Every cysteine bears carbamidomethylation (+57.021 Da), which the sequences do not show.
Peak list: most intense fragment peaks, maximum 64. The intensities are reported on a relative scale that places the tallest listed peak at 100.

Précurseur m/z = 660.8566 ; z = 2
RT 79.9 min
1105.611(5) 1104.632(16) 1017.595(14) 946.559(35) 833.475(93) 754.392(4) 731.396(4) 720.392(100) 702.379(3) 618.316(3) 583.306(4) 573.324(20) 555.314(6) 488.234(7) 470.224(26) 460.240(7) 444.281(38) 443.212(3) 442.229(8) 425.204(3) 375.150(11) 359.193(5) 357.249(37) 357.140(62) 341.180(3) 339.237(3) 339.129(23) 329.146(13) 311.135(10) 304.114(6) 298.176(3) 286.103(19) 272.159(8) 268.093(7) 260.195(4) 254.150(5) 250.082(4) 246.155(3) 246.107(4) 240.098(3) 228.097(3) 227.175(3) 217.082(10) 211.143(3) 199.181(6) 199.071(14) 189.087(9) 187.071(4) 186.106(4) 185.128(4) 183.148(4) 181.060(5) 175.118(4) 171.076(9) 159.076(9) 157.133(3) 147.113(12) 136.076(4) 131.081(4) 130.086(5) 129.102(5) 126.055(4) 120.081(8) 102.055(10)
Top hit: ESSALIFESPIK - firm
Molecular formula: C60H97N13O20 | Calculated monoisotopic mass: 1319.6973 Da | Measured neutral mass: 1319.699 Da
Assigned peaks: 720.392 [y6], 833.475 [y7], 357.140 [b4-H2O], 444.281 [y4], 357.249 [y3], 946.559 [y8], 470.224 [b5-H2O], 573.324 [y5], 286.103 [b3-H2O], 1104.632 [y10], 1017.595 [y9], 199.071 [b2-H2O], 147.113 [y1], 375.150 [b4], 217.082 [b2], 102.055 [a1], 189.087 [a2], 159.076 [int(SA)], 272.159 [int(SAL)], 120.081 [imm F], 488.234 [b5], 460.240 [a5], 304.114 [b3], 199.181 [int(LI-CO)], 555.314 [y5-H2O], 129.102 [y1-H2O], 359.193 [int(SSAL)], 254.150 [int(SAL-H2O)], 130.086 [y1-NH3], 246.107 [int(SSA)], 583.306 [b6-H2O], 183.148 [int(PI-CO)], 185.128 [int(AL)], 131.081 [int(SA-CO)], 260.195 [y2], 228.097 [int(SSA-H2O)], 211.143 [int(PI)], 227.175 [int(LI)], 157.133 [int(AL-CO)], 339.237 [y3-H2O], 298.176 [int(SPI)], 702.379 [y6-H2O]

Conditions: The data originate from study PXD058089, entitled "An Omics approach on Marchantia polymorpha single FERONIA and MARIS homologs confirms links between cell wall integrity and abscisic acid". The biological material was derived from Marchantia polymorpha. Sample details: run type: fraction series; material: thallus with rhizoids; pooled conditions: Tak-1, Tak-2, Mpfer-1, Mpmri-1; extract: strong cation exchange fractionation; fraction: SCX fraction 5. Proteolysis was carried out with trypsin. Acquired on Q Exactive Plus with HCD.